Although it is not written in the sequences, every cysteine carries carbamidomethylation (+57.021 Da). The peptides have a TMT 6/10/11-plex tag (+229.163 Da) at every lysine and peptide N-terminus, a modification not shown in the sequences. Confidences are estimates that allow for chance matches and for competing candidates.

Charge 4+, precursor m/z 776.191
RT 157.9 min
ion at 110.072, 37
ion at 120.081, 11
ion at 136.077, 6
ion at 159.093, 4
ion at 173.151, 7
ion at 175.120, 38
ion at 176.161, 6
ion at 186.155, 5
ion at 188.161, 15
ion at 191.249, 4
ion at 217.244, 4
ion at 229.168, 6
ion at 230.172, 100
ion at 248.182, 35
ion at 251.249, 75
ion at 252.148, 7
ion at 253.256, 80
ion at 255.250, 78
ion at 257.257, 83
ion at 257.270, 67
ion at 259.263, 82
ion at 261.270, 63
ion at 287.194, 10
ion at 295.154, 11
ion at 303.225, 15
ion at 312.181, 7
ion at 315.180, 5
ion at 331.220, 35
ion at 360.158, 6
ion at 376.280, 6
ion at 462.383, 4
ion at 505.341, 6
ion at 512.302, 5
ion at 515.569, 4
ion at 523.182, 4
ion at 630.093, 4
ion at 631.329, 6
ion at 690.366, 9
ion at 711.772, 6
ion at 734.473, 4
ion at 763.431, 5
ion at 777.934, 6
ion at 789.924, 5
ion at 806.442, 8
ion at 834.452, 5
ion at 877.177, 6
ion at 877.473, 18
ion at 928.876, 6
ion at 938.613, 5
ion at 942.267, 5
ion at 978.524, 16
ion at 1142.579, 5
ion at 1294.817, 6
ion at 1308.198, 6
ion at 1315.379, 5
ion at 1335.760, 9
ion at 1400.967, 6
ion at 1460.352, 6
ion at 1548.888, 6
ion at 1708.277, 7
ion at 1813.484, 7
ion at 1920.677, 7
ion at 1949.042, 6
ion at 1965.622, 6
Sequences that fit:
1. TPFDKMEVFNVKTAFFTVHR (confident)
Theoretical neutral mass: 3100.7141 Da
Share of listed intensity explained: 30%
From protein: Vitellogenin domain-containing protein (MGAL_10B076141, A0A8B6HLJ4)
Position in protein: 895-914
Protein's organism: Mytilus galloprovincialis
Measured neutral mass: 3100.735 Da
Order not fixed by the main ion series: P2-D4, K5-F9, T17-V18
Fragment assignments: [(230.172, "intact tag"), (175.120, "y1"), (110.072, "immonium H"), (331.220, "b1"), (877.473, "y7"), (978.524, "y8"), (303.225, "a1"), (295.154, "y2-NH3"), (120.081, "immonium F"), (1335.760, "y9"), (690.366, "b4"), (806.442, "y6"), (312.181, "y2"), (1548.888, "y11"), (360.158, "int. PFD"), (834.452, "b10++"), (512.302, "y4")]

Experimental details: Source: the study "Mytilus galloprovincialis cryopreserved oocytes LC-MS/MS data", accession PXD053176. Sample from Mytilus galloprovincialis. Sample conditions: material: oocytes; multiplexed conditions: seawater control, DMSO 1.5 M, ethylene glycol 1.5 M, each cryoprotectant with flash freezing or monitored slow freezing; fraction: 8. The enzyme used for digestion was trypsin. Data acquired on LTQ Orbitrap Elite.